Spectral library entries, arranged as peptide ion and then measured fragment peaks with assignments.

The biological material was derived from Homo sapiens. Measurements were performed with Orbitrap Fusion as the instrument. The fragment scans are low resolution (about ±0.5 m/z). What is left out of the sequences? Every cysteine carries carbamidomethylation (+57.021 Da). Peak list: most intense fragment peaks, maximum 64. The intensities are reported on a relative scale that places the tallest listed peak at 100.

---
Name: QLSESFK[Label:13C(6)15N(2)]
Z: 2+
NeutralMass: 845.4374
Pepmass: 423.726
moz: [90.10, 101.08, 102.08, 110.14, 119.16, 120.13, 129.08, 130.15, 136.13, 137.14, 141.09, 147.05, 155.09, 166.07, 169.09, 185.13, 189.03, 192.12, 196.16, 197.16, 198.10, 199.09, 207.10, 214.18, 217.10, 224.15, 225.12, 235.16, 237.16, 238.09, 248.16, 249.10, 251.14, 253.07, 284.14, 286.09, 294.19, 302.22, 303.18, 304.12, 311.17, 312.18, 389.19, 390.18, 405.33, 412.33, 414.81, 440.22, 441.29, 458.30, 499.31, 500.27, 508.36, 509.31, 510.29, 518.28, 527.27, 528.28, 587.25, 595.38, 605.32, 606.31, 646.29, 718.46]
relInt: [38, 14, 9, 22, 7, 43, 25, 8, 55, 100, 10, 11, 63, 6, 5, 7, 12, 9, 53, 93, 11, 14, 17, 21, 26, 27, 17, 9, 10, 5, 9, 5, 6, 7, 9, 17, 7, 31, 6, 16, 9, 11, 42, 6, 6, 5, 23, 16, 6, 8, 6, 14, 8, 22, 9, 13, 14, 5, 7, 8, 55, 17, 8, 6]
label: [null, "a1", null, null, null, "immonium F", null, null, null, "y1-H2O", null, null, "y1", null, null, null, null, null, null, null, null, null, null, "a2", null, "b2-H2O", null, null, null, null, null, null, null, null, "y2-H2O", null, null, "y2", null, null, "b3-H2O", "b3-NH3", "y3", "y3 13C", null, null, "precursor-H2O 2+", "b4-H2O", null, "b4", null, "y4-H2O", null, null, null, "y4", "b5-H2O", null, "y5-H2O", null, "y5", "y5 13C", null, "y6"]
Confidence: 99%

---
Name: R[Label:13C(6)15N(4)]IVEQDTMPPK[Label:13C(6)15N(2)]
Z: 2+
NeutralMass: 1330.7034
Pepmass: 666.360
moz: [120.05, 129.09, 136.06, 137.07, 155.07, 167.02, 175.09, 185.11, 195.07, 199.12, 234.15, 252.16, 256.11, 272.14, 298.09, 349.21, 357.13, 369.24, 419.29, 440.18, 468.31, 508.38, 526.51, 577.08, 602.49, 606.19, 609.18, 624.79, 625.98, 633.46, 634.55, 636.54, 638.49, 639.49, 640.32, 643.42, 645.29, 648.29, 656.59, 657.56, 663.44, 703.63, 709.37, 727.31, 731.25, 742.23, 744.18, 749.50, 751.32, 758.14, 759.10, 760.35, 761.46, 834.35, 852.41, 853.36, 873.47, 931.48, 955.47, 956.52, 974.48, 983.40, 984.45, 1052.49]
relInt: [38, 29, 25, 52, 31, 26, 24, 40, 21, 19, 23, 61, 20, 18, 31, 100, 40, 19, 18, 19, 19, 20, 21, 18, 26, 18, 19, 24, 18, 18, 20, 37, 32, 88, 28, 28, 23, 21, 26, 73, 21, 17, 21, 22, 18, 18, 18, 29, 36, 39, 22, 74, 32, 20, 38, 18, 20, 17, 72, 25, 18, 78, 44, 30]
label: [null, null, null, "y1-H2O", "y1", null, null, null, null, null, "y2-H2O", "y2 or a2", null, null, null, "y3", null, null, null, null, null, "b4", null, null, null, null, null, null, null, null, null, null, null, null, null, null, null, null, null, "precursor-H2O 2+", null, null, null, null, null, null, null, null, "b6", null, null, null, null, "b7-H2O", "b7", "b7 13C", null, null, null, null, null, "b8", "b8 13C", "y9"]
Confidence: 99%

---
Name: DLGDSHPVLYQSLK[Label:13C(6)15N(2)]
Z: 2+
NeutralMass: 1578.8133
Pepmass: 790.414
moz: [136.05, 137.15, 155.06, 197.11, 201.12, 208.02, 225.03, 226.11, 229.12, 243.17, 268.20, 303.19, 310.17, 355.23, 369.17, 379.14, 397.17, 466.29, 473.29, 474.29, 483.33, 485.74, 492.26, 493.19, 537.93, 546.97, 579.27, 590.28, 597.22, 598.15, 601.25, 607.21, 608.24, 625.20, 626.19, 646.33, 647.48, 676.49, 688.38, 733.21, 759.42, 760.40, 781.55, 793.35, 804.34, 821.39, 822.37, 858.50, 873.44, 934.40, 935.40, 938.50, 954.53, 955.52, 956.52, 970.48, 1092.56, 1097.49, 1098.46, 1179.58, 1225.49, 1294.50, 1295.58, 1351.62]
relInt: [20, 32, 27, 13, 41, 7, 16, 7, 12, 6, 11, 7, 10, 17, 6, 7, 8, 9, 7, 6, 11, 6, 8, 9, 8, 10, 11, 8, 28, 7, 6, 15, 6, 26, 10, 14, 7, 10, 6, 12, 16, 6, 12, 7, 6, 11, 7, 8, 6, 21, 11, 7, 6, 100, 43, 8, 11, 12, 9, 8, 8, 11, 7, 7]
label: ["immonium Y", "y1-H2O", "y1", null, "a2", null, null, null, "b2", null, "y2", null, null, "y3", null, null, null, "y4-NH3", null, null, "y4", null, null, null, "y9-H2O 2+", "y9 2+", null, "y10 2+", "a6", null, null, "b6-H2O", null, "b6", "b6 13C", "y5", "y5 13C", "y12 2+", null, "y13 2+", "y6", "y6 13C", "precursor-H2O 2+", "a8", "b8-NH3", "b8", "b8 13C", "y7", null, "b9", "b9 13C", "y8-NH3", null, "y8", "y8 13C", null, "y9", "b10", "b10 13C", "y10", "b11", "b12-H2O or y11", null, "y12"]
Confidence: 99%